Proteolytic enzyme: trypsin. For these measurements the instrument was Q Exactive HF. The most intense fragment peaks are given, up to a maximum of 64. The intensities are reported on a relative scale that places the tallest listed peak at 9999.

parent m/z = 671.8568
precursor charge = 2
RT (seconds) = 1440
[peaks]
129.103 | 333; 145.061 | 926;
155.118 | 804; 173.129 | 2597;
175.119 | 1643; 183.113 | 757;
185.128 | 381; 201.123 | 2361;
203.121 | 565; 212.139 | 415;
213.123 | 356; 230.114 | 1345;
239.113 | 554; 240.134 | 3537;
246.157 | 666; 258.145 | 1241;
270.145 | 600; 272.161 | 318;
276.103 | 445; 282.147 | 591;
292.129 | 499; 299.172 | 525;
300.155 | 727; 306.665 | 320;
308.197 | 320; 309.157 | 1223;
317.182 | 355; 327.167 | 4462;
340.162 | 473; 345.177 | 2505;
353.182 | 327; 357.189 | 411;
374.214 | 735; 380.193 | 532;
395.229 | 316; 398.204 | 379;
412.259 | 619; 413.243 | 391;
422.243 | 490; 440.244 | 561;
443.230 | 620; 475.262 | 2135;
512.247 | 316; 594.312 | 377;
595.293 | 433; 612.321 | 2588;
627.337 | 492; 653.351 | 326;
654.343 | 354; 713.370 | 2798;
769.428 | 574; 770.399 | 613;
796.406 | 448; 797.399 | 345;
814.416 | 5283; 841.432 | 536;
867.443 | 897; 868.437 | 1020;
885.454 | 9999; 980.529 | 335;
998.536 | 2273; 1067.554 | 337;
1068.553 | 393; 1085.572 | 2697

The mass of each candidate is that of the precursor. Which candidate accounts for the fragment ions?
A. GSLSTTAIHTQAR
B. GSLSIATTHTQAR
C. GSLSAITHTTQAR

It's B: GSLSIATTHTQAR. Looking at matched b and y ions, we get 11 for A, 15 for B and 13 for C.

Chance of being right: 99%
Peak labels: 145.061 is b2 | 173.129 is int SL-CO | 175.119 is y1 | 183.113 is int SL-H2O | 185.128 is int IA | 201.123 is int SL | 230.114 is int TQ | 239.113 is int TH | 240.134 is b3-H2O | 246.157 is y2 | 258.145 is b3 | 272.161 is int SIA | 317.182 is a4 | 327.167 is b4-H2O | 340.162 is int TTH | 345.177 is b4 | 357.189 is y6²⁺ | 374.214 is y3 | 443.230 is y8²⁺ | 475.262 is y4 | 594.312 is y5-H2O | 595.293 is y5-NH3 | 612.321 is y5 | 713.370 is y6 | 796.406 is y7-H2O | 814.416 is y7 | 867.443 is y8-H2O | 885.454 is y8 | 980.529 is y9-H2O | 998.536 is y9 | 1067.554 is y10-H2O | 1068.553 is y10-NH3 | 1085.572 is y10